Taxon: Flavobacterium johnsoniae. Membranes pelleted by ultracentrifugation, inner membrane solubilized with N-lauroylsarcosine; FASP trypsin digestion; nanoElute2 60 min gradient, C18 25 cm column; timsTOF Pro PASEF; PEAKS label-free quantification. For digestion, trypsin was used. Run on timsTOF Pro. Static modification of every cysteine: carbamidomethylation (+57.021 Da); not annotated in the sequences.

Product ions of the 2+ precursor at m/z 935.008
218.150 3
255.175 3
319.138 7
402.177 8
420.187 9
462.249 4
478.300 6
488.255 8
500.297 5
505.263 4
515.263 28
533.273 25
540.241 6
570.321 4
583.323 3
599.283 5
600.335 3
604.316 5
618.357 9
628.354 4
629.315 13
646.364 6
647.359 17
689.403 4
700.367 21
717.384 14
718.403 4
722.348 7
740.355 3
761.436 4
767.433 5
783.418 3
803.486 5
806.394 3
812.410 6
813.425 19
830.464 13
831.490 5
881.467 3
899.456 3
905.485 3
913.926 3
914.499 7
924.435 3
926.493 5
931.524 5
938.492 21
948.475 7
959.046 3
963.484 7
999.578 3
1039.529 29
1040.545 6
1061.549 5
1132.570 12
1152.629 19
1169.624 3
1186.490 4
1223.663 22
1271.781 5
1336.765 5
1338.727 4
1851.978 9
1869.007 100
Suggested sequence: FGNTLIAITGNTTSFLAK
Confidence: 99%
Formula: C85H137N21O26
From protein: Arabinose-5-phosphate isomerase (SAMN05444388_103269, A0A1M5KYU5)
Location: 117-134
Measured neutral mass: 1868.001 Da
Peak assignments: 218.15 = y2, 478.30 = y4, 767.43 = y7, 881.47 = y8, 938.49 = y9, 1039.53 = y10, 1152.63 = y11, 1223.66 = y12, 1336.77 = y13, 319.14 = b3, 420.19 = b4, 533.27 = b5, 646.36 = b6, 717.38 = b7, 830.46 = b8, 931.52 = b9, 402.18 = b4-H2O, 515.26 = b5-H2O, 628.35 = b6-H2O, 700.37 = b7-NH3, 914.50 = b9-NH3, 618.36 = a6, 926.49 = parent-NH3^2+, 1869.01 = parent